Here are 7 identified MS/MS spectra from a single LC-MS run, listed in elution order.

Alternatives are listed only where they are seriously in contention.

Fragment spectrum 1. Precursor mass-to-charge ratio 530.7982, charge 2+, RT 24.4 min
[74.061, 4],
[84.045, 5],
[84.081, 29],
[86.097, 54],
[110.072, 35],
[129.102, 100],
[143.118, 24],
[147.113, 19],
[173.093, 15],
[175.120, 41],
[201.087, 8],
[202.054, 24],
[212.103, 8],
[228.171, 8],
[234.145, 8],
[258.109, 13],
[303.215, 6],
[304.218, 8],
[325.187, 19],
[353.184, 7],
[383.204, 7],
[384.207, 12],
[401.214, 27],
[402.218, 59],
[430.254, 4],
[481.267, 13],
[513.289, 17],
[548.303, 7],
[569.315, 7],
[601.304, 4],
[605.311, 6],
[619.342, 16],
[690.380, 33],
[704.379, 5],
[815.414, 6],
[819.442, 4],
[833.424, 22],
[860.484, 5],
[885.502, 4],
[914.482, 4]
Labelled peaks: 129.102 [y1-H2O]; 86.097 [imm(L/I)]; 84.081 [imm(K-NH3)]; 833.424 [y7]; 147.113 [y1]; 481.267 [y8²⁺]; 228.171 [b2]; 234.145 [y2]; 605.311 [y5]; 815.414 [y7-H2O]; 84.045 [imm(E-H2O)]; 704.379 [y6]; 914.482 [b8]
Rank 1: VKEVEELSK
Probability correct: 90%
Runners-up: none
Elemental formula: C46H81N11O17

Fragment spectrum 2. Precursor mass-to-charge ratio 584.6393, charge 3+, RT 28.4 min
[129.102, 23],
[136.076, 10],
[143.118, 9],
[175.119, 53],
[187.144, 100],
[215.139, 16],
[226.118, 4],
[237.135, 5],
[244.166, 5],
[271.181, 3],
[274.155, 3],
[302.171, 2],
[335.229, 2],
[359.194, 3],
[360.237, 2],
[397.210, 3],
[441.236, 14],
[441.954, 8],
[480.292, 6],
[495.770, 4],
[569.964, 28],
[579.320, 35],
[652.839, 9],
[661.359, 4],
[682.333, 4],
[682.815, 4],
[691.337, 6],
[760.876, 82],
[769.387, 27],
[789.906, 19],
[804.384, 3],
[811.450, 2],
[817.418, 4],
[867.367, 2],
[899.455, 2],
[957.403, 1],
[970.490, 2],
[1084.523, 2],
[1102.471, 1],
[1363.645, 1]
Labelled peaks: 187.144 [a2]; 760.876 [y13-NH3²⁺]; 175.119 [y1]; 769.387 [y13²⁺]; 215.139 [b2]; 652.839 [y11-NH3²⁺]; 226.118 [y3²⁺]; 661.359 [y11²⁺]; 817.418 [y14-NH3²⁺]; 302.171 [b3]
Rank 1: TISESTSRRPSVFER
Probability correct: 90%
Runners-up: none
Elemental formula: C73H122N24O26
Taxon: Mus musculus

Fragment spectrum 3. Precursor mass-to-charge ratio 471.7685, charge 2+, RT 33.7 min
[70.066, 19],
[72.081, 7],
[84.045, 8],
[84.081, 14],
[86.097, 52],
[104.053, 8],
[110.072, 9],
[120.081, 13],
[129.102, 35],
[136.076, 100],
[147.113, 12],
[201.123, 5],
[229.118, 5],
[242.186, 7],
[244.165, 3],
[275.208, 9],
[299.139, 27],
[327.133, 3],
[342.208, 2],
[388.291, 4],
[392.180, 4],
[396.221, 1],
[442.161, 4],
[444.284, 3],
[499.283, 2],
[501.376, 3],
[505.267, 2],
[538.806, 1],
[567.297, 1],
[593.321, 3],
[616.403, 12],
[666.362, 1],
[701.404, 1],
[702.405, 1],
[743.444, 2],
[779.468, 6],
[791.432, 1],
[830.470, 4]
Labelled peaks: 136.076 [imm(Y)]; 86.097 [imm(L/I)]; 129.102 [y1-H2O]; 299.139 [a2]; 84.081 [imm(K-NH3)]; 147.113 [y1]; 616.403 [y5]; 275.208 [y2]; 242.186 [int. LK]; 779.468 [y6]; 201.123 [int. DI-CO]; 229.118 [int. DI]; 388.291 [y3]; 442.161 [b3]; 392.180 [int. YDI]; 501.376 [y4]; 327.133 [b2]; 505.267 [int. YDIL]
Rank 1: YYDILKK
Probability correct: 98%
Runners-up: none
Elemental formula: C46H71N9O12

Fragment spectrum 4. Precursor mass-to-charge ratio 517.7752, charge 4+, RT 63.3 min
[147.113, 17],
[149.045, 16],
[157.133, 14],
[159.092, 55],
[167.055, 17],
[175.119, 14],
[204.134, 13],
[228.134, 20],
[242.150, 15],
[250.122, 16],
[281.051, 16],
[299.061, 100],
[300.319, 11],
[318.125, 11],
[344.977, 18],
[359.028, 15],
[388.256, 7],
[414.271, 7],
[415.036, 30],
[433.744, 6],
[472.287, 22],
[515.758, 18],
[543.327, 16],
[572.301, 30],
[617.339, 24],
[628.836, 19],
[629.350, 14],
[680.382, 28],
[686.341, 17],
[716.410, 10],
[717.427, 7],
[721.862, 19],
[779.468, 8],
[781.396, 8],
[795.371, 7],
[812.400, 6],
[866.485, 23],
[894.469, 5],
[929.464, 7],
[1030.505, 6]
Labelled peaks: 159.092 [imm(W)]; 572.301 [y10²⁺]; 228.134 [b2]; 628.836 [y11²⁺]; 515.758 [y9²⁺]; 147.113 [y1]; 250.122 [y2]; 929.464 [y8]; 795.371 [b7-NH3]; 812.400 [b7]; 1030.505 [y9]
Rank 1: LNLNGNWLLTASRDHLCK
Probability correct: 90%
Runners-up: none
Elemental formula: C90H146N28O26S
Taxon: Mus musculus

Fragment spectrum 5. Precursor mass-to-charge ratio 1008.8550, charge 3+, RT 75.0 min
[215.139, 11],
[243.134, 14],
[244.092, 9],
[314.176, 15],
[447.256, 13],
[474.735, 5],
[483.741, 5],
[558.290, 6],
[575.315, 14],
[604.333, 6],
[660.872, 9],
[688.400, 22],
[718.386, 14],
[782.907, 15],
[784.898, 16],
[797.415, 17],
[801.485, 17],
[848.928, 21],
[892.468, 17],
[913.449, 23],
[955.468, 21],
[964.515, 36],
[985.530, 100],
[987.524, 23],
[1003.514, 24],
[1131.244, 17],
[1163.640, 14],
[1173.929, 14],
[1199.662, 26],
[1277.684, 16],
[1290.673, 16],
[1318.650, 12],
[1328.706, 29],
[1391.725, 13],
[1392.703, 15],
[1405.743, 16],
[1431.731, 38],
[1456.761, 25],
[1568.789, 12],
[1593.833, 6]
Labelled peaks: 985.530 [y8]; 1431.731 [b12]; 1328.706 [y11]; 1199.662 [y10]; 1456.761 [y12]; 913.449 [b15²⁺]; 848.928 [b14²⁺]; 955.468 [b16-NH3²⁺]; 797.415 [y13²⁺]; 784.898 [b13²⁺]; 1290.673 [y21²⁺]; 314.176 [b3]; 243.134 [b2]; 1391.725 [y23²⁺]; 1318.650 [b11]; 1568.789 [b13]; 215.139 [a2]; 1593.833 [y13]
Rank 1: IEAMAEQERFLLHQETLPEQLLTER
Probability correct: 90%
Runners-up: none
Elemental formula: C132H214N36O43S
Taxon: Mus musculus

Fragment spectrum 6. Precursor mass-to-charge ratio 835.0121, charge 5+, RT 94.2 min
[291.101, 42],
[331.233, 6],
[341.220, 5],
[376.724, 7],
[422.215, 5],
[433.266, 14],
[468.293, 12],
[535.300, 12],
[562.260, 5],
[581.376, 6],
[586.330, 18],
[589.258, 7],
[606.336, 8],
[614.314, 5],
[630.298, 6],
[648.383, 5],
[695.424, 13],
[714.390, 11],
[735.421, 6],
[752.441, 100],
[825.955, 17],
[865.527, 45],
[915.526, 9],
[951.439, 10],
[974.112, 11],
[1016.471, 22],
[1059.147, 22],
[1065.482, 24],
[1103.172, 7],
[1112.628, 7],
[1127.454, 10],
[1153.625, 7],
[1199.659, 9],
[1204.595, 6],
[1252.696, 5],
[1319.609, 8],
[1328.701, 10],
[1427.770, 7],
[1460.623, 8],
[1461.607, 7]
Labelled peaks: 752.441 [y7]; 865.527 [y8]; 433.266 [y8²⁺]; 695.424 [y6]; 468.293 [y4]; 974.112 [b25³⁺]; 951.439 [b16²⁺]; 1127.454 [b10]; 1460.623 [b12]; 376.724 [y7²⁺]; 331.233 [y3]; 735.421 [y7-NH3]; 581.376 [y5]; 562.260 [b5]; 422.215 [int. GNLH]
Rank 1: DKGNFYEASDWFKEALQINQDHPDAWSLIGNLHLAK
Probability correct: 90%
Runners-up: none
Elemental formula: C190H276N50O57
Taxon: Mus musculus

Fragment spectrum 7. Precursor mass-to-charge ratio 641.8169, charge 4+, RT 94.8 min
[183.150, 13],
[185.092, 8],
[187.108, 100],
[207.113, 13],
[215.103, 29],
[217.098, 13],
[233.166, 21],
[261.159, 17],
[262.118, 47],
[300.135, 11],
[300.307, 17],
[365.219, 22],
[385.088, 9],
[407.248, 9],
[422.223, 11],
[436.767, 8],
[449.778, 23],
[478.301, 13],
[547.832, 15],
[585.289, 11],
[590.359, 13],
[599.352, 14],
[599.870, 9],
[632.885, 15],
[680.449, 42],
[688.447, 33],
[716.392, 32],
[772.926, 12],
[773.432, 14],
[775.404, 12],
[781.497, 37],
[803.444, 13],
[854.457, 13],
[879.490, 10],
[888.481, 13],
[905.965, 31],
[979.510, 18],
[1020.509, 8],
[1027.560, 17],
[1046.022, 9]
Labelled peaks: 187.108 [a2]; 262.118 [int. FN]; 688.447 [y6]; 716.392 [y13²⁺]; 905.965 [y16²⁺]; 215.103 [b2]; 365.219 [y3]; 233.166 [int. LF-CO]; 979.510 [y17²⁺]; 1027.560 [y9]; 261.159 [int. LF]; 773.432 [y14²⁺ iso1]; 478.301 [y4]; 854.457 [y15²⁺]; 772.926 [y14²⁺]
Rank 1: DVFNMFCYLGPHLSHDPILFAK
Probability correct: 90%
Runners-up: none
Elemental formula: C121H174N28O30S2
Taxon: Mus musculus

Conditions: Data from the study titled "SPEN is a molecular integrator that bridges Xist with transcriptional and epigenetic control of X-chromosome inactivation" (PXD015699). Sample from Mus musculus. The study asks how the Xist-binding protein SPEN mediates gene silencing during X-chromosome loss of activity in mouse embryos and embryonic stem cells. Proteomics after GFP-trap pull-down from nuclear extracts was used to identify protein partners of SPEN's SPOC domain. The sample: material: nuclear extract; extract: GFP-trap immunoprecipitate. Proteolysis was carried out with trypsin. The mass spectrometer used was Q Exactive HF-X, with HCD as the fragmentation method.